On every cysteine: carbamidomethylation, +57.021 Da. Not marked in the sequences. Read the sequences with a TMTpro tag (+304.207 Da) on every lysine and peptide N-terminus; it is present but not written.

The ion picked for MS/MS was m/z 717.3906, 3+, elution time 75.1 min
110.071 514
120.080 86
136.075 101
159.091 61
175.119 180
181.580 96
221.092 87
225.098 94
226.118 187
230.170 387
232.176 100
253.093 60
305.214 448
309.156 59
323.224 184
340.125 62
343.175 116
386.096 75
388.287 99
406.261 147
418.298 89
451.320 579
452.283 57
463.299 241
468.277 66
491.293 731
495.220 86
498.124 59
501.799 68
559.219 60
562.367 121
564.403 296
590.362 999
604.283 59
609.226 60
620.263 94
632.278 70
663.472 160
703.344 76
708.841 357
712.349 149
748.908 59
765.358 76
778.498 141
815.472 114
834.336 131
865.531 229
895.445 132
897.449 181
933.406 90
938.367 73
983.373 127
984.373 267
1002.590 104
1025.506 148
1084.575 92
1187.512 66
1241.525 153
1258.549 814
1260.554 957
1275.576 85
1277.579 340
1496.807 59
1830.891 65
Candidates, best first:
#1 WVPQM[Oxidation]ADHSDVLK, 99%
Mods: oxidation on M5 | Chemical formula: C84[13C]14H154N20[15N]4O27S | Calculated mass: 2149.1487 Da | Mass error: +0.6 ppm | Share of listed intensity explained: 42% | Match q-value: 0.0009 | Protein match: Hydroxymethylglutaryl-CoA lyase, mitochondrial (Hmgcl, P38060) | Position in protein: 81-93 | Taxon: Mus musculus | Neutral mass: 2149.150 Da | Residues the ladder does not order: P3-Q4, M5-D7
Peak labels: imm H = 110.071, imm W = 159.091, cleaved tag = 305.214, int(DHS) = 340.125, y1+ = 451.320, a1+ = 463.299, b1+ = 491.293, y6++ = 501.799, int(PQM[Oxidation]AD) = 559.219, a2+ = 562.367, y2+ = 564.403, b2+ = 590.362, y3+ = 663.472, y4+ = 778.498, b4+ = 815.472, y5+ = 865.531, y6+ = 1002.590, b7-CH4SO+ = 1084.575, y11-CH4SO+ = 1496.807

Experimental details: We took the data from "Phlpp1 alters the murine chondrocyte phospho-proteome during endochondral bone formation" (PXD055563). The origin of the sample is Mus musculus. Sample conditions: material: chondrocytes; extract: total protein (unenriched); fraction: 07. Proteins were digested with trypsin. The instrument used was Orbitrap Fusion Lumos.